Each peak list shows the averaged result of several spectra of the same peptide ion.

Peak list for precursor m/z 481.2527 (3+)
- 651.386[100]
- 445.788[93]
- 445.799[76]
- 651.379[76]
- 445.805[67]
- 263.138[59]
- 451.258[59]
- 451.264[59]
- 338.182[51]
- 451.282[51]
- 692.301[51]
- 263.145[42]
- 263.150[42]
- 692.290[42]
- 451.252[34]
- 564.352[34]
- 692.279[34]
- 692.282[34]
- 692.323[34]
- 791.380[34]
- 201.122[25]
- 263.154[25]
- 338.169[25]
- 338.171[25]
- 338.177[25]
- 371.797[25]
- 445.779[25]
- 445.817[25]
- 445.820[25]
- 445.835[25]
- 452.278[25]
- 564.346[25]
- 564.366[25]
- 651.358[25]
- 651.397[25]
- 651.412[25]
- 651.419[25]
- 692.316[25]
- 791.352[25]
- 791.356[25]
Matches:
1) DYREGAVSLLYR (0.90)
Modified residues: none | Calculated monoisotopic mass: 1440.7361 Da | Matched intensity: 19% | Bonds covered: 5 of 11 | Order taken from the database: D1-A6, Y11-R12
Identified fragments:
- 651.386[100] n/a
- 445.788[93] n/a
- 445.799[76] n/a
- 651.379[76] y5
- 445.805[67] n/a
- 263.138[59] n/a
- 451.258[59] n/a
- 451.264[59] y3
- 338.182[51] y2
- 451.282[51] n/a
- 692.301[51] b6
- 263.145[42] n/a
- 263.150[42] n/a
- 692.290[42] n/a
- 451.252[34] n/a
- 564.352[34] y4
- 692.279[34] n/a
- 692.282[34] n/a
- 692.323[34] n/a
- 791.380[34] b7
- 201.122[25] n/a
- 263.154[25] n/a
- 338.169[25] n/a
- 338.171[25] n/a
- 338.177[25] n/a
- 371.797[25] n/a
- 445.779[25] n/a
- 445.817[25] n/a
- 445.820[25] n/a
- 445.835[25] n/a
- 452.278[25] n/a
- 564.346[25] n/a
- 564.366[25] n/a
- 651.358[25] n/a
- 651.397[25] n/a
- 651.412[25] n/a
- 651.419[25] n/a
- 692.316[25] n/a
- 791.352[25] n/a
- 791.356[25] n/a

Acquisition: The sample comes from Zea mays. Fragmentation mode: CID.